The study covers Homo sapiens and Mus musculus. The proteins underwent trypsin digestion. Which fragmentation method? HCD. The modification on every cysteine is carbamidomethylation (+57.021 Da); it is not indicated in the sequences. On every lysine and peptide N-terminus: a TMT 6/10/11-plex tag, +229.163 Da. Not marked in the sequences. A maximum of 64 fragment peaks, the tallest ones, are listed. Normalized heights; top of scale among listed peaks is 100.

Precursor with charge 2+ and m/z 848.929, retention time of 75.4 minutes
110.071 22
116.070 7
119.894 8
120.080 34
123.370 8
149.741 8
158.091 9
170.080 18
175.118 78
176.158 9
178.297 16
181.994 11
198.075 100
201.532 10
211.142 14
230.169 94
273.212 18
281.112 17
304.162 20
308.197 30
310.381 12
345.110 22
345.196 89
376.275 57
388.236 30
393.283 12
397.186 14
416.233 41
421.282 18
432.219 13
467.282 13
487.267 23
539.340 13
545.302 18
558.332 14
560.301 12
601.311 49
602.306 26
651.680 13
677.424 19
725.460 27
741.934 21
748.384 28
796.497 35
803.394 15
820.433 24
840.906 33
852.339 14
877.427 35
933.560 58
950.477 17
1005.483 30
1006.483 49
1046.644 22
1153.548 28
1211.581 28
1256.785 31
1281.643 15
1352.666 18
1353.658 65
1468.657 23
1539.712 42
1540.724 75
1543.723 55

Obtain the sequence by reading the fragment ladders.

The 2+ precursor ion, m/z 848.929, has neutral mass 1695.843 Da.

y ladder, read from the C-terminal end, beginning with water plus a proton (19.018):
y1 175.118: +156.100 = R
y2 304.162: +129.044 = E
y3 432.219: +128.057 = Q
y4 545.302: +113.083 = L/I
y6 820.433: +275.131 = maybe F + Q; order not shown
y 1281.643: +461.210 = a gap, not read here
y 1352.666: +71.023 = A
What is left from the last y ion to MH+: 344.18 = D with the terminal +229.16

The b-ion series, read from the N-terminus, with a start of 1.007 (one proton):
b1 345.196: +344.189 = D with the terminal +229.16
b2 416.233: +71.037 = A
b3 487.267: +71.034 = A
b4 601.311: +114.044 = N
b5 748.384: +147.073 = F
b6 877.427: +129.043 = E
b7 1005.483: +128.056 = Q

Between the cleavages of b 1005.483 and y 545.302, by the precursor mass: 147.07 = F

Calculated mass 1695.842 Da; matched peptide DAANFEQFLQER. Note that the steps do not separate L from I.

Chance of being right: 99%
Assignments: F immonium 120.08, y1-NH3 158.09, y1 175.12, intact tag 230.17, y2 304.16, b1 345.20, a2 388.24, b2 416.23, y3 432.22, b3 487.27, y4 545.30, b4 601.31, b5 748.38, y6-NH3 803.39, y6 820.43, b6 877.43, b7 1005.48, y10 1281.64, y11 1352.67